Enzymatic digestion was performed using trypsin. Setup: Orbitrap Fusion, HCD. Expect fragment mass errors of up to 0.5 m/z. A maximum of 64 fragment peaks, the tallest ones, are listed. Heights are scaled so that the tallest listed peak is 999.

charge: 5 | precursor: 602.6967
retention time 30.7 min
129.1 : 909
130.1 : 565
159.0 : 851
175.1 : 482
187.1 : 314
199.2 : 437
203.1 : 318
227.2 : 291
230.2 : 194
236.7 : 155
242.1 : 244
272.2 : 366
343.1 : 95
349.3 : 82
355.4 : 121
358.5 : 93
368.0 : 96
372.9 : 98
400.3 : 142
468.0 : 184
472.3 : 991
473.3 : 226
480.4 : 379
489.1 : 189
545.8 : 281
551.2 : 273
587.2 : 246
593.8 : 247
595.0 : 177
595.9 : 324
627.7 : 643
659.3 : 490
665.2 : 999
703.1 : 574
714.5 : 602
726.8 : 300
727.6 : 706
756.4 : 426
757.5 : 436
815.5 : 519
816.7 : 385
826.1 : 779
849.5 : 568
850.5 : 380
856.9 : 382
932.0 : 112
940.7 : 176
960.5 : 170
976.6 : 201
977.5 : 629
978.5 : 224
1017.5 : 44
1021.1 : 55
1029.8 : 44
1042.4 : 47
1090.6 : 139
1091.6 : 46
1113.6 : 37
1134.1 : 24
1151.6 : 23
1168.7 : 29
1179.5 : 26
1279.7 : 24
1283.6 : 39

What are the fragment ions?
imm. W at 159.0, y1 at 175.1, b2 at 203.1, y4++ at 236.7, b7++ at 372.9, y4 at 472.3, y4 13C at 473.3, y14+++ at 551.2, y15+++ at 593.8, y16+++ at 627.7, y17+++ at 665.2, y6 at 714.5, y19+++ at 756.4, y13++ at 757.5, y7 at 815.5, y14++ at 826.1, y16++ at 940.7, b9 at 1017.5, b18++ at 1029.8, b10-NH3 at 1113.6, y10-NH3 at 1179.5

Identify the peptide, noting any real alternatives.
TTLKGDQSWITKHDDSEDHTIEPLSR
P(correct): 0.99

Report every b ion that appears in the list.
b2, b7, b9 and b18.

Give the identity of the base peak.
m/z 665.2 represents y17+++, namely the last 17 residues (ITKHDDSEDHTIEPLSR), charge 3+.